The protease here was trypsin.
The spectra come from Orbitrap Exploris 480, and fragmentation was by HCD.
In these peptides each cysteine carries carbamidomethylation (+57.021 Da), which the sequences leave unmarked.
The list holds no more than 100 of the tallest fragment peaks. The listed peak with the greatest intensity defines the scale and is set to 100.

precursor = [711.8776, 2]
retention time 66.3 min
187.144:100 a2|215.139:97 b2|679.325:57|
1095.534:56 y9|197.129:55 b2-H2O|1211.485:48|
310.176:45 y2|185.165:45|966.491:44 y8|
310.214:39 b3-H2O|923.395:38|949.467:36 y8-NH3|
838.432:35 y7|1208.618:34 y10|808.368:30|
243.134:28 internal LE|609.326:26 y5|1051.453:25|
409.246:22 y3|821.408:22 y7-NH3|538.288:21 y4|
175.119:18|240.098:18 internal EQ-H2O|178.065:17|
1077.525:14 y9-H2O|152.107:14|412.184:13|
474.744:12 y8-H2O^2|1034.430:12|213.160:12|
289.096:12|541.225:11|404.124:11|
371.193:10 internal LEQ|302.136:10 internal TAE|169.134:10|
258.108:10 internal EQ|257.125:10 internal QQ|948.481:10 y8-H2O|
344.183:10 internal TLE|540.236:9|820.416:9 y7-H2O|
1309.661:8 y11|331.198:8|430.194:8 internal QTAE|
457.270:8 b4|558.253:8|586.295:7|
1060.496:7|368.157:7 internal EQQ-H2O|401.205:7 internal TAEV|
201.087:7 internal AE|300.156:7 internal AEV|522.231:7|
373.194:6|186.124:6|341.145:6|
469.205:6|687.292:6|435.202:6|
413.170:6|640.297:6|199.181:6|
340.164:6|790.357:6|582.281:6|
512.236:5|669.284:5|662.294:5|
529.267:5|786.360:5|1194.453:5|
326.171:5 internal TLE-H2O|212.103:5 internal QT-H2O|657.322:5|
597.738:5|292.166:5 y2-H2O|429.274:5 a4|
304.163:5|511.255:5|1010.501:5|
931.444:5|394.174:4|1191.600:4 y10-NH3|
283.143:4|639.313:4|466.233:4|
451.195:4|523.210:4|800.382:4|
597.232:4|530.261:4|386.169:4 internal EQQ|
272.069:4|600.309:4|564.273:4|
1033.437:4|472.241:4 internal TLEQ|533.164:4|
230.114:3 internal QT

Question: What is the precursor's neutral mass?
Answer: Evaluating 2 × (m/z − 1.00728) gives 1421.741 Da.

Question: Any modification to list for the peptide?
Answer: No, nothing to report.

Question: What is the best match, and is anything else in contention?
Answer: LTLEQQTAEVYK
Assignment confidence: near certain, 99%
Could also be: none

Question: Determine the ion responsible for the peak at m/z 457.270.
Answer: Peak m/z 457.270 -> b4: the first 4 residues (LTLE), charge 1+.